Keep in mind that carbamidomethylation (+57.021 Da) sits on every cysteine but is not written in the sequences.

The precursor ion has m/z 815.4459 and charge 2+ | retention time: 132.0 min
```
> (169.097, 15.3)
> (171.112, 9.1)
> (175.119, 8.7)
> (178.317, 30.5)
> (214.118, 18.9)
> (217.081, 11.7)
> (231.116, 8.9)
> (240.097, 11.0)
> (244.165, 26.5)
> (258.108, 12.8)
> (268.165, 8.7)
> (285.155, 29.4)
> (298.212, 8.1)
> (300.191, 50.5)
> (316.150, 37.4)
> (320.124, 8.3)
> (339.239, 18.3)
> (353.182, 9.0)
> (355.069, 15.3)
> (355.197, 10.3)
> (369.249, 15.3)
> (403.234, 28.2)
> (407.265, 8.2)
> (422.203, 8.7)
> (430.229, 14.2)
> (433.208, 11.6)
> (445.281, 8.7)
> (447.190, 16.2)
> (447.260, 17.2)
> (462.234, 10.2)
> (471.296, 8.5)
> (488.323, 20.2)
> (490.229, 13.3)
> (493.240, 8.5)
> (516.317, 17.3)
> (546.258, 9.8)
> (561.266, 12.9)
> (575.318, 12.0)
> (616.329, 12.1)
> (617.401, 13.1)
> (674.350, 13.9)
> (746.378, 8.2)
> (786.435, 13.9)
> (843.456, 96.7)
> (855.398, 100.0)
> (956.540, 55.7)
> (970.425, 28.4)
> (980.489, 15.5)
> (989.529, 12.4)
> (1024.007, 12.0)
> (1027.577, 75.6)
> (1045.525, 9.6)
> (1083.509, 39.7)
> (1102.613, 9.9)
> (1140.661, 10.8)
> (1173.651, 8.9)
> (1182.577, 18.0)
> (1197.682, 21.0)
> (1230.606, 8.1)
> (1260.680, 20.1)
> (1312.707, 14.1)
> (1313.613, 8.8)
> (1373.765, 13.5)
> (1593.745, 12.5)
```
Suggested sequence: IGFDGLAIGGLSVGEPK
Confidence: 0.99
Other possibilities: none in contention
Modifications: none
Formula: C74H120N18O23
Explained intensity: 38%
Backbone bonds with an ion: 11 of 16
Stretches of unproven order: I1-G2, G10-L11, S12-V13, G14-E15, P16-K17
Labelled peaks:
b2	171.112
y2	244.165
int LAI	298.212
int LSV	300.191
int GFD	320.124
y3-H2O	355.197
y4	430.229
b4	433.208
a5	462.234
b5	490.229
y6	616.329
b7	674.350
y8	786.435
y9	843.456
y10	956.540
y11	1027.577
y12	1140.661
y13	1197.682
y14	1312.707
Probable second peptide in the scan: TDVMVLDPSSDFFR, charge 2, m/z 814.89; its peaks: y1 175.119, b2 217.081, b3 316.150, b4 447.190, b5 546.258, y7 855.398, y8 970.425, y9 1083.509, y10 1182.577, y11 1313.613

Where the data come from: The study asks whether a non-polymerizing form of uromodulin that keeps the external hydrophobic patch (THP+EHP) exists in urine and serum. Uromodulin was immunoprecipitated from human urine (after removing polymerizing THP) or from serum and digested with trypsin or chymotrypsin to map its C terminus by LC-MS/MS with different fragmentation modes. Recorded for this sample: organism: Homo sapiens; method: Orbitrap Fusion Lumos, trypsin digest, EThcD. The protein sample was treated with trypsin for digestion. The peptide ions were fragmented by HCD.